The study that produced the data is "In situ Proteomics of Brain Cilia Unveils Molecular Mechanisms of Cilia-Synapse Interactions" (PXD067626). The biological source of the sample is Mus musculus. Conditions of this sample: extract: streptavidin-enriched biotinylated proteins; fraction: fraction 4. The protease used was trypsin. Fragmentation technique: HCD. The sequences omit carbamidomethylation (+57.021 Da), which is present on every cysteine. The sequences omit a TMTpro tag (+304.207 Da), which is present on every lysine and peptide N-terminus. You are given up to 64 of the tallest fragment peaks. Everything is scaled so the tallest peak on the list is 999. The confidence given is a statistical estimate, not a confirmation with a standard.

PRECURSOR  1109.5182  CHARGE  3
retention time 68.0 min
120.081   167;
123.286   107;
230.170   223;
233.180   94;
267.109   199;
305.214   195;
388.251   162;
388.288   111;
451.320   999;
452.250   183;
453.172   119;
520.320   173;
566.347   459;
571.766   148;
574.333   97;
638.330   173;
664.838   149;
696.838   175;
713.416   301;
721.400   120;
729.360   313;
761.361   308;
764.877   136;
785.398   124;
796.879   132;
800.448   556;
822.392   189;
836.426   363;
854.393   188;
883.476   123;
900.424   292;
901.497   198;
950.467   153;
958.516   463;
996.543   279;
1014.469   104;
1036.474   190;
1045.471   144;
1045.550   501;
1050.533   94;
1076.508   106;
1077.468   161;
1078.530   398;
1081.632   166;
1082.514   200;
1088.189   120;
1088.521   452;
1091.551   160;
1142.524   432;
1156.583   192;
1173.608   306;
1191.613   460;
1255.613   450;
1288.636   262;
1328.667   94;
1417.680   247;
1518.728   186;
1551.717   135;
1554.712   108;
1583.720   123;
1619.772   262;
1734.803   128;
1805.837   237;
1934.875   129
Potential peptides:
- M[Oxidation]WFDNQIHEADTTEDQSGTSFDK - 0.99
Mods: oxidation on M1; Calculated monoisotopic mass: 3325.5330 Da; Precursor error: -0.1 ppm; Backbone bonds with an ion: 22 of 22; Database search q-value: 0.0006; Source protein: Sodium/potassium-transporting ATPase subunit alpha-3 (Atp1a3, Q6PIC6); Organism: Mus musculus; Measured neutral mass: 3325.533 Da; Order not shown by the fragments: none
Interpreted peaks: imm. F (120.081); HE internal (267.109); whole tag (305.214); y1 (451.320); b1 (452.250); HEAD internal (453.172); y2 (566.347); b2-CH4SO (574.333); b2 (638.330); b8²⁺ (696.838); y3 (713.416); b3-CH4SO (721.400); b9²⁺ (761.361); b3 (785.398); b10²⁺ (796.879); y4 (800.448); b4-CH4SO (836.426); b11²⁺ (854.393); b4 (900.424); y5 (901.497); b5-CH4SO (950.467); y6 (958.516); b5 (1014.469); y16²⁺ (1036.474); y7 (1045.550); b15²⁺ (1077.468); b6-CH4SO (1078.530); parent-CH4SO³⁺ (1088.189); parent-CH4SO³⁺+i (1088.521); b6 (1142.524); y8-NH3 (1156.583); y8 (1173.608); b7-CH4SO (1191.613); b7 (1255.613); y9 (1288.636); b8-CH4SO (1328.667); y10 (1417.680); y11 (1518.728); y12 (1619.772); y13 (1734.803); y14 (1805.837); y15 (1934.875)